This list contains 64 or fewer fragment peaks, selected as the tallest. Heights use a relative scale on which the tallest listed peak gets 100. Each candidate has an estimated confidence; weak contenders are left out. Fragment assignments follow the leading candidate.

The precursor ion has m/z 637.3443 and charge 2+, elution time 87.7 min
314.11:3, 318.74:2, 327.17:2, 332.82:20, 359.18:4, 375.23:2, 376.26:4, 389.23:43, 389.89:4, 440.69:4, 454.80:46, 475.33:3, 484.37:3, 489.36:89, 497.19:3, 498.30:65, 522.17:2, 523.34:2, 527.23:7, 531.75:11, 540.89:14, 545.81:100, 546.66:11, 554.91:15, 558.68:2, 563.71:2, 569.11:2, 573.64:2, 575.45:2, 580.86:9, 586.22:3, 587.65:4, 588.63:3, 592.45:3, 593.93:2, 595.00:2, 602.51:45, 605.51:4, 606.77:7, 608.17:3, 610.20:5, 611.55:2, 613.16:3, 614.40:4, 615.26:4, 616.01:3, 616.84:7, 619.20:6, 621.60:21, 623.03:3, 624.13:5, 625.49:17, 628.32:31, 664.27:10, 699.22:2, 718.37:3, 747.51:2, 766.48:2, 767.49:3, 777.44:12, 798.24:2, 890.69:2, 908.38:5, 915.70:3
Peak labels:
498.30,b(7)++
454.80,b(6)++
389.23,b(5)++
628.32,prec-H2O++
332.82,b(4)++
554.91,b(8)++
777.44,b(5)+
664.27,b(4)+
527.23,b(3)+
610.20,y(5)+
908.38,b(6)+
359.18,b(1)+
497.19,y(4)+
Possible identities:
1. [+229.1629]-EPAHLMSLF - 0.98
Modifications: a TMT 6/10/11-plex tag on the N-terminus; Calculated monoisotopic mass: 1272.6739 Da; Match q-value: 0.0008; Stretches of unproven order: P2-A3

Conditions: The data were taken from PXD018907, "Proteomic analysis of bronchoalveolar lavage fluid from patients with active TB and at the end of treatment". Material from Homo sapiens was analysed. Experimental condition: material: bronchoalveolar lavage fluid supernatant; mixed groups: active TB pretreatment and end of treatment in one TMT set; extract: albumin and IgG depleted, C18 StageTip fractionated peptides; fraction: fraction 7. Proteins were digested with trypsin. The spectra come from Orbitrap Fusion Lumos, and fragmentation was by CID. Fragment tolerance: 0.5 m/z.